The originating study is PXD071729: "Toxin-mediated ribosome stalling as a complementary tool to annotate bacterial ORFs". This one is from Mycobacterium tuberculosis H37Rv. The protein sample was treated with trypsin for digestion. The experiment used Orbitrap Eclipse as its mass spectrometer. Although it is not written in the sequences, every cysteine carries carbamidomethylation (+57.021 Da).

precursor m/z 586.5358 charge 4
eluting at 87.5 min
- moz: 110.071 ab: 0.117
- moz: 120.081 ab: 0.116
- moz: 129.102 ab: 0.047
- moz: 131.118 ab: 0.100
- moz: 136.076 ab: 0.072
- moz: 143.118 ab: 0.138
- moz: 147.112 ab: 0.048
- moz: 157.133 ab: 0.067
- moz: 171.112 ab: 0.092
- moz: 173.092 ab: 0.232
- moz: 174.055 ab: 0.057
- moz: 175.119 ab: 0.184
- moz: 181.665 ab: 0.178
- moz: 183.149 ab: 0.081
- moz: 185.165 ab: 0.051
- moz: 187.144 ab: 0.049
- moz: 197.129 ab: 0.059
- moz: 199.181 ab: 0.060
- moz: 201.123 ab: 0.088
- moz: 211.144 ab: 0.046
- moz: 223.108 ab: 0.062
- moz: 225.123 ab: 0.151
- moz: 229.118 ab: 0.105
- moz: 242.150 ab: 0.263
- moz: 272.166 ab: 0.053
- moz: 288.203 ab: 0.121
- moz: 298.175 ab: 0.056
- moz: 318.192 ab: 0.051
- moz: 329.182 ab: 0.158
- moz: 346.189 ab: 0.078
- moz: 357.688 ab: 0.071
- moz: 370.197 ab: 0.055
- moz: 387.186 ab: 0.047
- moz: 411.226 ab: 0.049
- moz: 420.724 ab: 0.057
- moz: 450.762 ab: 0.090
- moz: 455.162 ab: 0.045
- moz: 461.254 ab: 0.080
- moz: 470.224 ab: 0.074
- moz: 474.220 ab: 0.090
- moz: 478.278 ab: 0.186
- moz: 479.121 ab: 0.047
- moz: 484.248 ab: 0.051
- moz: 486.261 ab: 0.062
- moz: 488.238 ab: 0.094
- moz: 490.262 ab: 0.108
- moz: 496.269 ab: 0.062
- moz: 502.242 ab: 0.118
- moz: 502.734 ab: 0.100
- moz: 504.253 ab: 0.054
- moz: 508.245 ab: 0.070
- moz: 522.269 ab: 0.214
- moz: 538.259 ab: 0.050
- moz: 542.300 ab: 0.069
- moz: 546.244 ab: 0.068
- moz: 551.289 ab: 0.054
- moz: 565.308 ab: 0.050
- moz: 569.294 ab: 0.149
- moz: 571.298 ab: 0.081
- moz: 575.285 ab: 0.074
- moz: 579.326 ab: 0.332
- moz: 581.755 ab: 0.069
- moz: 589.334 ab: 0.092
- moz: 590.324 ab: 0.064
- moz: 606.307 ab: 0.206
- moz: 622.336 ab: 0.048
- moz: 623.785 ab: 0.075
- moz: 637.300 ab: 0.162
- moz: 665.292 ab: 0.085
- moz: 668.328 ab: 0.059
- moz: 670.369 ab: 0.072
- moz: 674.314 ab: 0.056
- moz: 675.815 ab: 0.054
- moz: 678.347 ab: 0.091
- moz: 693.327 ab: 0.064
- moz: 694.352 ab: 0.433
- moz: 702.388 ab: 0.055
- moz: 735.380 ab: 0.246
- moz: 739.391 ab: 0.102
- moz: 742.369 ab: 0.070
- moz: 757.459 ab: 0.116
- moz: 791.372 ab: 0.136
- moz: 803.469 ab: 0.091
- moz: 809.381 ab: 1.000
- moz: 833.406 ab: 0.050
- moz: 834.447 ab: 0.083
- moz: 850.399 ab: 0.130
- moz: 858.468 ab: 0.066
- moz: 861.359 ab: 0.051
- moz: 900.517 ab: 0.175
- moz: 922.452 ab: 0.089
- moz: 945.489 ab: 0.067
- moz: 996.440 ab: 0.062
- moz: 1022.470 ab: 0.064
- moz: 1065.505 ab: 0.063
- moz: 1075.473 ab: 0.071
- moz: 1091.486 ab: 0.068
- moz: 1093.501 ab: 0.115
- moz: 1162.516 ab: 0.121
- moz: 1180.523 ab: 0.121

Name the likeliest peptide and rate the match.
LQSPLAEGSHADGSAIDDTW(+3.99)LR (0.90)

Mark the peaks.
175.12 [y1], 288.20 [y2], 478.28 [y3], 579.33 [y4], 694.35 [y5], 809.38 [y6], 922.45 [y7], 242.15 [b2], 329.18 [b3], 739.39 [b7], 675.82 [b14^2], 461.25 [y3-NH3], 791.37 [y6-H2O], 225.12 [b2-NH3], 502.24 [b10-NH3^2], 623.79 [b13-NH3^2], 298.18 [int(SPL)], 387.19 [int(SAID)], 411.23 [int(PLAE)], 110.07 [H immonium]

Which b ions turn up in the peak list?
b2, b3, b7 and b14.

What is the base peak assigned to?
The identity of the m/z 809.381 peak is y6: the last 6 residues (DDTWLR), charge 1+.

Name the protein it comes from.
Acyl-AMP synthetase (fadD31, I6Y7V6), residues 462 to 483.

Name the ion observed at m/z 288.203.
m/z 288.203 is labelled y2, which refers to the last 2 residues (LR), charge 1+.